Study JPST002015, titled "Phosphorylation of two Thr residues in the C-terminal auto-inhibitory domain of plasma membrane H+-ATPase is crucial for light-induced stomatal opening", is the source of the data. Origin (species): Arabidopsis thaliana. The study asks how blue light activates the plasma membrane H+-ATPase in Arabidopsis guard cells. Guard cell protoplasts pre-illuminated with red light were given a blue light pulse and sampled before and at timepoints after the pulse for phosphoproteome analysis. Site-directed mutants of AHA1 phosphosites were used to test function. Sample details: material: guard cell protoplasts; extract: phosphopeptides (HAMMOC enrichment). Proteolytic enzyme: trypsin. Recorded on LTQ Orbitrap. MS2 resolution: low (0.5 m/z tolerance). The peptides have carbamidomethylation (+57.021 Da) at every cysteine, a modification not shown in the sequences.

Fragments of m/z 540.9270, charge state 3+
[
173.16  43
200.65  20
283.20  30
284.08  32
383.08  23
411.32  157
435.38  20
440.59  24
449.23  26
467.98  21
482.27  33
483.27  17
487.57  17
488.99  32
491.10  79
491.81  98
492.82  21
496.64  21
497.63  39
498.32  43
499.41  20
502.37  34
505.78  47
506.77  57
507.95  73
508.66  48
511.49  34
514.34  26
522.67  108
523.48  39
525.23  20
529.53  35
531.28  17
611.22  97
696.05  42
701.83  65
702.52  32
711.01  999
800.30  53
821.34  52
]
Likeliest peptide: TVPHDYSPLISS[+79.9663]PK (prob. 60%) / TVPHDYSPLIS[+79.9663]SPK (prob. 40%)
Observed mass: 1619.759 Da
Fragment assignments (top candidate):
m/z 711.01: y12++
m/z 411.32: y7++
m/z 611.22: y5
m/z 800.30: b7
m/z 821.34: y7
m/z 505.78: b9++
m/z 173.16: a2
m/z 449.23: b8++
m/z 200.65: y4-H3PO4++